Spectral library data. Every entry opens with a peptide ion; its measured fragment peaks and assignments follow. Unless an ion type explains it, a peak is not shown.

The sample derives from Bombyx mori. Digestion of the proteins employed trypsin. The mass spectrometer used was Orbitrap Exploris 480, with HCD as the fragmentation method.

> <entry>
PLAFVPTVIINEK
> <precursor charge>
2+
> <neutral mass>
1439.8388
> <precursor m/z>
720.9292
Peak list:
171.113 : 8 <int(PT-CO)>, 181.098 : 5 <int(PT-H2O)>, 183.150 : 100 <a2>, 199.109 : 6 <int(PT)>, 200.140 : 9 <int(IN-CO)>, 211.145 : 78 <b2>
219.113 : 10 <int(AF)>, 228.135 : 8 <int(IN)>, 258.146 : 5 <y2-H2O>, 276.158 : 6 <y2>, 280.166 : 12 <int(VPT-H2O)>, 282.182 : 93 <b3>
298.177 : 23 <int(VPT)>, 318.183 : 4 <int(AFV)>, 332.197 : 6 <int(LAF)>, 357.178 : 8 <int(INE)>, 373.173 : 5 <y3-NH3>, 390.200 : 24 <y3>
401.256 : 39 <a4>, 411.262 : 32 <int(PTVI)>, 429.251 : 60 <b4>, 457.276 : 4 <y8++>, 486.260 : 5 <y4-NH3>, 500.325 : 12 <a5>
503.284 : 27 <y4>, 524.345 : 10 <int(PTVII)>, 528.320 : 12 <b5>, 616.368 : 14 <y5>, 638.388 : 5 <int(PTVIIN)>, 715.433 : 5 <y6>
895.526 : 4 <y8-H2O>, 896.516 : 7 <y8-NH3>, 913.539 : 95 <y8>, 1012.607 : 15 <y9>, 1159.674 : 11 <y10>, 1230.719 : 19 <y11>
1343.797 : 5 <y12>
How sure: 99%

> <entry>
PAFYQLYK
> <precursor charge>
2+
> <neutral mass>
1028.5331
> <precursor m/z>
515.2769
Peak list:
120.081 : 28 <imm(F)>, 129.103 : 25 <y1-H2O>, 130.087 : 20 <y1-NH3>, 136.076 : 62 <imm(Y)>, 141.103 : 100 <a2>, 147.113 : 31 <y1>
169.098 : 65 <b2>, 191.118 : 5 <int(AF-CO)>, 214.156 : 4 <int(QL-CO)>, 219.113 : 7 <int(AF)>, 242.151 : 7 <int(QL)>, 249.160 : 4 <int(LY-CO)>
277.155 : 2 <int(LY)>, 283.145 : 10 <int(FY-CO)>, 292.130 : 34 <int(YQ)>, 292.167 : 5 <y2-H2O>, 310.177 : 31 <y2>, 311.139 : 10 <int(FY)>
316.166 : 19 <b3>, 382.177 : 8 <int(AFY)>, 405.214 : 15 <int(YQL)>, 423.261 : 21 <y3>, 439.198 : 32 <int(FYQ)>, 451.235 : 7 <a4>
479.230 : 9 <b4>, 510.236 : 13 <int(AFYQ)>, 533.310 : 5 <y4-H2O>, 534.295 : 10 <y4-NH3>, 551.322 : 12 <y4>, 552.280 : 9 <int(FYQL)>
579.294 : 3 <a5>, 607.289 : 15 <b5>, 692.379 : 3 <a6>, 714.385 : 20 <y5>, 720.372 : 5 <b6>, 861.452 : 31 <y6>
932.489 : 38 <y7>
How sure: 99%

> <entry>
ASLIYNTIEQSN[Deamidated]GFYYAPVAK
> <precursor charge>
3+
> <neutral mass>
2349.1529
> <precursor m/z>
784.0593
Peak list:
169.097 : 9 <int(AP)>, 169.134 : 11 <int(PV-CO)>, 187.144 : 11 <int(TI-CO)>, 197.129 : 14 <int(PV)>, 198.088 : 10 <int(NT-H2O)>, 200.139 : 6 <y2-H2O>
201.123 : 6 <y2-NH3>, 215.139 : 8 <int(TI)>, 216.098 : 13 <int(NT)>, 218.150 : 31 <y2>, 240.097 : 14 <int(EQ-H2O)>, 249.159 : 6 <int(IY-CO)>
254.150 : 75 <b3-H2O>, 258.109 : 7 <int(EQ)>, 268.166 : 18 <int(APV)>, 272.161 : 27 <b3>, 277.155 : 7 <int(IY)>, 278.115 : 13 <int(YN)>
299.138 : 7 <int(YY-CO)>, 327.132 : 8 <int(YY)>, 357.253 : 11 <a4>, 361.150 : 18 <int(YNT-H2O)>, 379.161 : 19 <int(YNT)>, 385.246 : 15 <b4>
414.272 : 100 <y4>, 485.310 : 45 <y5>, 492.244 : 6 <int(IYNT)>, 648.373 : 54 <y6>, 745.390 : 9 <b7-H2O>, 746.379 : 7 <b7-NH3>
763.398 : 6 <b7>, 811.437 : 41 <y7>, 958.511 : 12 <y8>, 1130.554 : 19 <y10>, 1199.567 : 6 <y11-H2O>, 1217.587 : 27 <y11>
1328.622 : 8 <y12-NH3>, 1474.677 : 7 <y13>
How sure: 99%